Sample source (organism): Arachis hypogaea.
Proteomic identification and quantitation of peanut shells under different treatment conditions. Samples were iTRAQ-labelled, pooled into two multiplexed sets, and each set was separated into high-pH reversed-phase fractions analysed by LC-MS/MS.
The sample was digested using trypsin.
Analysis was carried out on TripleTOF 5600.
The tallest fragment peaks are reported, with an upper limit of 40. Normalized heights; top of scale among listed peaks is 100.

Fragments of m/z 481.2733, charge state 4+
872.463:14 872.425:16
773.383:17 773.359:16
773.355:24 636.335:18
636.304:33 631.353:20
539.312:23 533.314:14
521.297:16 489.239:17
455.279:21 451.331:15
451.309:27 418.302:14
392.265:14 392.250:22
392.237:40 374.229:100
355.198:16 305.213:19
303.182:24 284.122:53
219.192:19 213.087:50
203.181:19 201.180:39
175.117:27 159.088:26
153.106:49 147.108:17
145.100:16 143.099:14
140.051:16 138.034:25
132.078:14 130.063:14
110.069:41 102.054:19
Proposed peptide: [+304.2054]-DK[+304.2054]GPVWDEIVR (confidence 55%); another sequence or form (confidence 45%)
Assigned peaks:
102.054	imm. E
175.117	y(1)
305.213	tag ion
392.250	a(1)
455.279	b(3)^2
631.353	y(5)